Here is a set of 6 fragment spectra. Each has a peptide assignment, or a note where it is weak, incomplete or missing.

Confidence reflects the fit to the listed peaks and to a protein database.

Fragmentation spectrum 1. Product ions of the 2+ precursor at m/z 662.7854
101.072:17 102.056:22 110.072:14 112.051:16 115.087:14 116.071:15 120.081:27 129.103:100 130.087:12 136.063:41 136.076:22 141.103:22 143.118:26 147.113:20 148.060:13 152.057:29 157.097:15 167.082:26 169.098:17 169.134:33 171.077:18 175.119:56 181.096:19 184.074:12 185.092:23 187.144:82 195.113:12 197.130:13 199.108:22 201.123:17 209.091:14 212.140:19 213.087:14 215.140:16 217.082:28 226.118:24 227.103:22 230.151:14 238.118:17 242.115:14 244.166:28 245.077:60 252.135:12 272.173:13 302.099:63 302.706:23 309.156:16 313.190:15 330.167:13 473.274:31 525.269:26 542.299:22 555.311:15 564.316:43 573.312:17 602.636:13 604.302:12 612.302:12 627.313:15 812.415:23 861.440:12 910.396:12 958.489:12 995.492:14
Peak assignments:
129.103 → y_1-H2O
302.099 → b_3
245.077 → b_2
217.082 → a_2
244.166 → y_2
525.269 → y_5-H3PO4
812.415 → y_8-H3PO4
102.056 → immonium E
147.113 → y_1
313.190 → y_3-H3PO4
612.302 → y_6-H3PO4
910.396 → y_8
130.087 → y_1-NH3
Peptide: DEGISLSPDS[Phospho]PK [favoured] / DEGISLS[Phospho]PDSPK [outside chance]
The fragments leave the site open.

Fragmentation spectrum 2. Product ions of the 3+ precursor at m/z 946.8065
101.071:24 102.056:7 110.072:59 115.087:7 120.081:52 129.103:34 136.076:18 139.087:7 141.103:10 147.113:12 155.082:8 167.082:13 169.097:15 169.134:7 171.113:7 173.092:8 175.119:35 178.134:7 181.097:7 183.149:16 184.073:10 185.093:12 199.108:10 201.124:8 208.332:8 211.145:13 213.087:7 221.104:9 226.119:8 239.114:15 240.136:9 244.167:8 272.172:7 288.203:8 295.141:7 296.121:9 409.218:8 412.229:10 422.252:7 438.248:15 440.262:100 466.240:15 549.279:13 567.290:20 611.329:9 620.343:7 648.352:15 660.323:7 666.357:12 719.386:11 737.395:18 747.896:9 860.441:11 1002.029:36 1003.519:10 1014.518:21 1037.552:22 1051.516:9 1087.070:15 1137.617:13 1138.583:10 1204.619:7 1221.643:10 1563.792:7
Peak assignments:
440.262 → y_4
110.072 → immonium H
120.081 → immonium F
1002.029 → y_20-H3PO4 2+
175.119 → y_1
101.071 → immonium Q
567.290 → b_5
737.395 → b_7
183.149 → internal LP-CO
169.097 → internal AP
438.248 → a_4
648.352 → b_6-H2O
466.240 → b_4
239.114 → internal HT
549.279 → b_5-H2O
167.082 → internal PS-H2O
211.145 → internal LP
185.093 → internal PS
666.357 → b_6
719.386 → b_7-H2O
1221.643 → y_12-H3PO4
1003.519 → b_10-NH3
141.103 → internal AP-CO
611.329 → y_12-H3PO4 2+
221.104 → internal HT-H2O
201.124 → b_2
226.119 → internal GAP
409.218 → b_8-NH3 2+
171.113 → internal VA
660.323 → y_12 2+
102.056 → immonium E
422.252 → y_4-H2O
Peptide: LSQHTVAPSVGAQELPSFGAPRS[Phospho]PPAR at M+1 [uncertain] / LSQHTVAPSVGAQELPS[Phospho]FGAPRSPPAR at M+1 [outside chance]
The fragments leave the site open.

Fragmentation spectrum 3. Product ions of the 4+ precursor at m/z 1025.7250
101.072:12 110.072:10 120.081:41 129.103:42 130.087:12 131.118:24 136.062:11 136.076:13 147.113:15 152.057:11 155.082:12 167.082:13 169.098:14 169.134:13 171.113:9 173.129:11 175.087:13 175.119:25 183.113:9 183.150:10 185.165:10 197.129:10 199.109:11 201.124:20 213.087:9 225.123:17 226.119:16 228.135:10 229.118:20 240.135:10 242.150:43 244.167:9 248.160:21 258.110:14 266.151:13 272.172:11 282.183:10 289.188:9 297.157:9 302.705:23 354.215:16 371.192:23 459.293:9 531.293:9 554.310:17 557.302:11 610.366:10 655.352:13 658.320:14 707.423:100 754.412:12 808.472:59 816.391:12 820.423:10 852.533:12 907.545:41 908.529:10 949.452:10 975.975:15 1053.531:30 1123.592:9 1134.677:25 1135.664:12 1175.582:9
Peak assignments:
242.150 → b_2
129.103 → y_1-H2O
371.192 → b_3
248.160 → y_2
225.123 → b_2-NH3
147.113 → y_1
130.087 → y_1-NH3
101.072 → immonium Q
816.391 → b_22 3+
852.533 → b_7
949.452 → y_9
Peptide: LQELVLRPS[Phospho]PNATTTSSEADKQPEDTEMTDDDAAITK at M+2 [outside chance] / LQELVLRPSPNATTTSSEADKQPEDT[Phospho]EMTDDDAAITK at M+2 [outside chance] / LQELVLRPSPNATTTSS[Phospho]EADKQPEDTEMTDDDAAITK at M+2 [outside chance]
The fragments leave the site open.

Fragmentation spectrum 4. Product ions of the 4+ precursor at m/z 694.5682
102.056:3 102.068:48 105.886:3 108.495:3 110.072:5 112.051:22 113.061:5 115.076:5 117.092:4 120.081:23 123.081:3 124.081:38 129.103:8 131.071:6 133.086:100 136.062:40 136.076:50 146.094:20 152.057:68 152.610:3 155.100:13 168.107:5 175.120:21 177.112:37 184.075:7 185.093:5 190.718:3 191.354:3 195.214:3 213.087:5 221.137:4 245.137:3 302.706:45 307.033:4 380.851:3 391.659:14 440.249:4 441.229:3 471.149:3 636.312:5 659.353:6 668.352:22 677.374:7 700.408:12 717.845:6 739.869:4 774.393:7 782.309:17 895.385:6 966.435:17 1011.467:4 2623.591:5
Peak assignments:
136.076 → immonium Y
668.352 → y_12-H3PO4 2+
175.120 → y_1
782.309 → b_6
966.435 → b_8
391.659 → b_6 2+
700.408 → y_6
774.393 → y_14-H3PO4 2+
895.385 → b_7
110.072 → immonium H
102.056 → immonium E
Peptide: RHEDEDLAYPDPERPSS[Phospho]PSLLDR at M+1 [favoured] / RHEDEDLAY[Phospho]PDPERPSSPSLLDR at M+1 [outside chance] / RHEDEDLAYPDPERPS[Phospho]SPSLLDR at M+1 [outside chance]
The fragments leave the site open.

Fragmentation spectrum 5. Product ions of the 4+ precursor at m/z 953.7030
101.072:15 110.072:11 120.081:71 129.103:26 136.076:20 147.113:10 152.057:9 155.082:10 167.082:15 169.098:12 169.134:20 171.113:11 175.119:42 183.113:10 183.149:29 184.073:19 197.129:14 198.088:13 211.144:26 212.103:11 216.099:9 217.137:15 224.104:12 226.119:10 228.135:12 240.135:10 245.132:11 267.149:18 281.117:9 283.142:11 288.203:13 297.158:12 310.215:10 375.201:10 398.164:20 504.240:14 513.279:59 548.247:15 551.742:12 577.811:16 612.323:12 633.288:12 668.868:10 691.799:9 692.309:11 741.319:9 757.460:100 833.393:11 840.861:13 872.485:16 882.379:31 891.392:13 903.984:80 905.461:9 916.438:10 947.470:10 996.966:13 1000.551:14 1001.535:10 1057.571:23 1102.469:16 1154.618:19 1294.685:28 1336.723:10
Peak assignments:
757.460 → y_7
120.081 → immonium F
175.119 → y_1
882.379 → b_17-H2O 2+
183.149 → internal PI-CO
211.144 → internal PI
1057.571 → y_11
1154.618 → y_12
267.149 → a_2
1102.469 → b_10-H3PO4
872.485 → y_8
577.811 → y_12 2+
101.072 → immonium Q
1000.551 → y_10
891.392 → b_17 2+
288.203 → y_2
198.088 → internal QS-H2O
840.861 → b_16 2+
612.323 → y_13-H3PO4 2+
551.742 → b_10-H3PO4 2+
228.135 → internal VQ
212.103 → internal PGG
171.113 → internal AV
283.142 → internal PGGA
110.072 → immonium H
668.868 → y_14-H3PO4 2+
1336.723 → y_14-H3PO4
310.215 → internal PIV
947.470 → b_19-H3PO4 2+
155.082 → internal PG
216.099 → internal QS
741.319 → b_13 2+
Peptide: FFSGHDDGRT[Phospho]PIAAGATPIVQSALS[Phospho]PGGADPTTAVLR at M+1 [uncertain] / FFS[Phospho]GHDDGRTPIAAGATPIVQSALS[Phospho]PGGADPTTAVLR at M+1 [outside chance]
The fragments leave the site open.

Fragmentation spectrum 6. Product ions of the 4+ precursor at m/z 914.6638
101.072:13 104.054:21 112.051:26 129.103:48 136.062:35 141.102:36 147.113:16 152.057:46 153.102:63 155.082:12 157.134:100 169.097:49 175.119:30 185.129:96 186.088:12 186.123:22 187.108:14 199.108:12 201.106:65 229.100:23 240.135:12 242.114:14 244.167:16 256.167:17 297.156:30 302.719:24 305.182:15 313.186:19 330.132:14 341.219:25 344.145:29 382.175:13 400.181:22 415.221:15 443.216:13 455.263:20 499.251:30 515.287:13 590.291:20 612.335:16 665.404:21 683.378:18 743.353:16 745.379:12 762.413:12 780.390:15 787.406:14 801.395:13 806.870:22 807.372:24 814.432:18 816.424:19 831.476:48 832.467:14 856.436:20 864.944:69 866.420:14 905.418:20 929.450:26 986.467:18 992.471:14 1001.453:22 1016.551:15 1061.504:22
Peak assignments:
157.134 → a_2
185.129 → b_2
175.119 → y_1
929.450 → b_20-NH3 2+
807.372 → y_16 2+ isotope
806.870 → y_16 2+
1061.504 → y_11
104.054 → immonium M
590.291 → y_6
905.418 → y_9
313.186 → internal PSK
986.467 → y_10-H2O
256.167 → b_3
242.114 → internal PGS
Peptide: AIAPMPGSS[Phospho]AVIAPSKSAGTS[Phospho]PTESHGVSNNPSSGSR at M+2 [outside chance] / AIAPMPGS[Phospho]SAVIAPSKSAGTS[Phospho]PTESHGVSNNPSSGSR at M+2 [outside chance]
The fragments leave the site open.

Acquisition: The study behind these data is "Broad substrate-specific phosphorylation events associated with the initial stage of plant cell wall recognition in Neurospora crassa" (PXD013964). The material is from Neurospora crassa. Enzymatic digestion was performed using trypsin. Acquisition was done on Q Exactive.